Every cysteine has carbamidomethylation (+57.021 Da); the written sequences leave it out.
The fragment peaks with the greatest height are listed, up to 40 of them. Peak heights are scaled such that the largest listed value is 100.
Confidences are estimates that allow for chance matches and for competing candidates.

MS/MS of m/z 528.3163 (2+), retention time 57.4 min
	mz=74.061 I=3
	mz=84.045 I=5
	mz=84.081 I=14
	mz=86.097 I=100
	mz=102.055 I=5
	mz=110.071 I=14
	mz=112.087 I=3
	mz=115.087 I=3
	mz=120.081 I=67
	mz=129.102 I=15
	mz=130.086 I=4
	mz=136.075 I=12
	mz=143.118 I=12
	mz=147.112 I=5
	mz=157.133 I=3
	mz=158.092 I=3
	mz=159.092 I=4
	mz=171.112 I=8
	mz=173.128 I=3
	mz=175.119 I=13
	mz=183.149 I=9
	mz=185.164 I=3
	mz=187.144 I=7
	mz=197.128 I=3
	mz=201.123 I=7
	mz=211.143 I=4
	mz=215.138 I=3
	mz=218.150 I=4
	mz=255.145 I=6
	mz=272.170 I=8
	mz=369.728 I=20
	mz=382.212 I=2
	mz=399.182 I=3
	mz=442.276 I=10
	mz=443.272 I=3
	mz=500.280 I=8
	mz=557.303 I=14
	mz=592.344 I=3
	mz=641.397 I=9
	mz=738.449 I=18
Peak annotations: immonium K-NH3 at 84.081, immonium L/I at 86.097, immonium F at 120.081, y1-H2O at 129.102, y1-NH3 at 130.086, a2 at 143.118, y1 at 147.112, b2 at 171.112, int. PL-CO at 183.149, int. PV at 197.128, y2-NH3 at 201.123, int. PL at 211.143, y2 at 218.150, y8²⁺ at 369.728, y7 at 641.397, y8 at 738.449
Suggested sequence: GLFPLGGPVAK (99%)
Elemental formula: C51H82N12O12
Calculated mass: 1054.6175 Da
Precursor mass error: +0.5 ppm
Protein match: Uncharacterized protein (Moth_1746, Q2RHP2)
Protein positions: 4-14
Measured neutral mass: 1054.618 Da

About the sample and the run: Species: Moorella thermoacetica ATCC 39073. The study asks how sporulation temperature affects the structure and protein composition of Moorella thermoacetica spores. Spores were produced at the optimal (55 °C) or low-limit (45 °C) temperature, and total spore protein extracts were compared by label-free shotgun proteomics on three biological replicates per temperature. Sample conditions: strain: ATCC 39073; material: spores; treatment: sporulation at 55 °C; medium: meat liver agar; extract: total spore protein extract. The proteins were cleaved with trypsin. Note that the data were acquired on Exactive Plus with HCD fragmentation.